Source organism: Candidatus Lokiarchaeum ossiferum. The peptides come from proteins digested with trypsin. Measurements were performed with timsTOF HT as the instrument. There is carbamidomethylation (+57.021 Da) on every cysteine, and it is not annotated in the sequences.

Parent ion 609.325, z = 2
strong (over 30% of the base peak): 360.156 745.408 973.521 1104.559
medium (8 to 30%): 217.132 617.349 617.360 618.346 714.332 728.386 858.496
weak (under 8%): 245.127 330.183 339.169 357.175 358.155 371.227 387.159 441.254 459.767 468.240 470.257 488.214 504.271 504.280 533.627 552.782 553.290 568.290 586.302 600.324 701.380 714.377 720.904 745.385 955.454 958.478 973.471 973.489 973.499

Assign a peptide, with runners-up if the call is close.
1. IMDIQIDELK 0.99

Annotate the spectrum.
504.271 is y4, 617.349 is y5, 745.408 is y6, 858.496 is y7, 973.521 is y8, 1104.559 is y9, 552.782 is y9²⁺, 245.127 is b2, 360.156 is b3, 714.377 is b6, 371.227 is y3-H2O, 728.386 is y6-NH3, 600.324 is p-H2O²⁺, 357.175 is internal-DIQ, 470.257 is internal-DIQI, 488.214 is internal-MDIQ

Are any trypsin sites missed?
None present.

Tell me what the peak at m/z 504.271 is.
The m/z 504.271 peak is y4, meaning the last 4 residues (DELK), charge 1+.

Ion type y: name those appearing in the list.
y4, y5, y6, y7, y8 and y9.

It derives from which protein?
OsmC family peroxiredoxin (NEF87_001101, A0ABY6HMS8), residues 88 to 97.